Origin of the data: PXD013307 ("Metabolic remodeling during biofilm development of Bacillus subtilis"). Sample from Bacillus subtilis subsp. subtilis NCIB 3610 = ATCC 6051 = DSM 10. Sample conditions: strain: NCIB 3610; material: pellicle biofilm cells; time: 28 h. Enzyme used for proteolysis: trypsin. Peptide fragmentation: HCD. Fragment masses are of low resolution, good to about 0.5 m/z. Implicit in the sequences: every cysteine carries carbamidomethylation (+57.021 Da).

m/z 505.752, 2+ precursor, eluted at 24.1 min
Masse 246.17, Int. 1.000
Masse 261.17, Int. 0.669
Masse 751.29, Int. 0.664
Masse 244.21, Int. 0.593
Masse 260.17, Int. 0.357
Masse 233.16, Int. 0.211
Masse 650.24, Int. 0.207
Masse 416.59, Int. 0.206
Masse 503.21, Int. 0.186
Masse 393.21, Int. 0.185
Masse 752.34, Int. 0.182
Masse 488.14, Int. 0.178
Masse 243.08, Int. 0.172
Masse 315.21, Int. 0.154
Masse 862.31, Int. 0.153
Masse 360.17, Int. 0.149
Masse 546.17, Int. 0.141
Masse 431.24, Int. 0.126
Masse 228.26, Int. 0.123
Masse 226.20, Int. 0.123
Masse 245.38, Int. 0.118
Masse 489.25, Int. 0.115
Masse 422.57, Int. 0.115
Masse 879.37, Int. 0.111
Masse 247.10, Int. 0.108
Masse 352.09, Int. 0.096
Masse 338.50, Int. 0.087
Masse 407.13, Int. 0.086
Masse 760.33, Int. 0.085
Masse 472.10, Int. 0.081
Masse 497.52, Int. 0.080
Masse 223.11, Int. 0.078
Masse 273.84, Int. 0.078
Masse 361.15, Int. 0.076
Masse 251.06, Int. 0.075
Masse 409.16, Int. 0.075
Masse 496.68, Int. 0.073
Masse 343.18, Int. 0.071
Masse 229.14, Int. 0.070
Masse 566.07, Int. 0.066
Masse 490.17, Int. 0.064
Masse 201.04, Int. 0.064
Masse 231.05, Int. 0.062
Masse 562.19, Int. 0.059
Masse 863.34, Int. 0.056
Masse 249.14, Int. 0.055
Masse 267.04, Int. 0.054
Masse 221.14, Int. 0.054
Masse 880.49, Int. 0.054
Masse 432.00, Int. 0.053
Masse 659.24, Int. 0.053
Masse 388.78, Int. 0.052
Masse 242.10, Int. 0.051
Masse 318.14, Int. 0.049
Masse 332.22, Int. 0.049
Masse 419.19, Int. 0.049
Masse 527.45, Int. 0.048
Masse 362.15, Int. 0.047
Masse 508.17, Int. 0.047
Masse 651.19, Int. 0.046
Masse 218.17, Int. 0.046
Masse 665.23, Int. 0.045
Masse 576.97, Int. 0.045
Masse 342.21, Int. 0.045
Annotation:
- 244.21: y2
- 315.21: y3
- 503.21: y5
- 650.24: y6
- 751.29: y7
- 879.37: y8
- 260.17: b2
- 508.17: b4
- 226.20: y2-H2O
- 862.31: y8-NH3
- 242.10: b2-H2O
- 243.08: b2-NH3
- 343.18: b3-H2O
- 651.19: y6 isotope
- 752.34: y7 isotope
- 863.34: y8-NH3 isotope
- 880.49: y8 isotope
Possible peptides: {"MQTFSTAPK": 0.99}
Mods: none | Molecular formula: C44H71N11O14S | Bonds covered: 6 of 8 | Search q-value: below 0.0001 | Precursor neutral mass: 1009.489 Da | Stretches of unproven order: S5-T6, P8-K9